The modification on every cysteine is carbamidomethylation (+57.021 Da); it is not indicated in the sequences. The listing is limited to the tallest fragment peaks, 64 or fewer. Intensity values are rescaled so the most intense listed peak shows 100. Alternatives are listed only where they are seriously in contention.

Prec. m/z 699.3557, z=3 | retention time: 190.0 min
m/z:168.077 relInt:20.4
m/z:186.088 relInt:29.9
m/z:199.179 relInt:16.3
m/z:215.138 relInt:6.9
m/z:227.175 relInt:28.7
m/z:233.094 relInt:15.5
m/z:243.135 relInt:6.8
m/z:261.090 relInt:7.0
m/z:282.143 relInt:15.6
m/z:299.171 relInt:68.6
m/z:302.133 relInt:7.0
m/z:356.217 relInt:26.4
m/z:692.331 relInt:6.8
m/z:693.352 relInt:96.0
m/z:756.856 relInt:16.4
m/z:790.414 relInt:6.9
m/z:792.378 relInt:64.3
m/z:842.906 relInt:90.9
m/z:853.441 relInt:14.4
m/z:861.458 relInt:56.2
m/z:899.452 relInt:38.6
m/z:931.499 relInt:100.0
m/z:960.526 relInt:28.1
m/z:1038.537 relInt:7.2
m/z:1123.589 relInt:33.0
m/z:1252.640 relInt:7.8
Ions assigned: 693.352: parent-H2O(3+), 842.906: y14(2+), 299.171: b3, 792.378: y13(2+), 861.458: y7, 899.452: y15(2+), 1123.589: y9, 186.088: b2, 227.175: internal II, 960.526: y8, 168.077: b2-H2O, 756.856: y12(2+), 199.179: internal II-CO, 282.143: b3-NH3, 233.094: internal EM-CO, 1252.640: y10, 261.090: internal EM, 302.133: internal TAE, 790.414: y6, 215.138: internal IT, 692.331: y11(2+)
Proposed peptide: QGIITAEMEYVAIRENMK
Confidence: 99%
Modified residues: none; Calculated mass: 2095.0442 Da; Mass error: +0.5 ppm; Cleavages seen: 11 of 17; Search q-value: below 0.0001; Residues the ladder does not order: Q1-G2, I13-K18

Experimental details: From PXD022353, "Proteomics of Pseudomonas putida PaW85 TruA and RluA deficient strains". Biological source: Pseudomonas putida KT2440. Conditions of this sample: strain: PaW85 (KT2440 isogenic); material: whole cells; genotype: truA deletion; medium: M9 glucose + casamino acids; time: mid-log phase. The peptides come from proteins digested with trypsin. What were the spectra measured on? LTQ Orbitrap XL.